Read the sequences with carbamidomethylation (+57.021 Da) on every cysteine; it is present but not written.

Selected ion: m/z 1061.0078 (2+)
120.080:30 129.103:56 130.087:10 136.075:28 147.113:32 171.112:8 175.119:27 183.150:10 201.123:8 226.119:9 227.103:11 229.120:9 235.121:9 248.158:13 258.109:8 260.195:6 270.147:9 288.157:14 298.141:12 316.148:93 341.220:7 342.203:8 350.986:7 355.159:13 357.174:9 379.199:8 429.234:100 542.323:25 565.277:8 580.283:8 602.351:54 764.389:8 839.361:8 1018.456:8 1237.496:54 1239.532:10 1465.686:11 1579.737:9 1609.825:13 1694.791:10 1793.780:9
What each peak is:
mz,ion
129.103,y1-18
130.087,y1-17
147.113,y1
201.123,int SI
229.120,int LD
248.158,y2
288.157,a3
298.141,b3-18
316.148,b3
342.203,int LLD
379.199,y3
429.234,b4
542.323,b5
839.361,y7
1237.496,y10
What it could be: {"(+27.99)-SSILLDVKPWDDETDMTK": "tentative"}
Precursor neutral mass: 2120.001 Da

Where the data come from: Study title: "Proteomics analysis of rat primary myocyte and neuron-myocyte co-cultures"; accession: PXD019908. This one is from Rattus norvegicus. Recorded for this sample: material: neonatal cardiomyocyte and sympathetic neuron co-culture cells; treatment: co-culture with sympathetic stellate neurons. The peptides come from proteins digested with trypsin. Acquired on Q Exactive.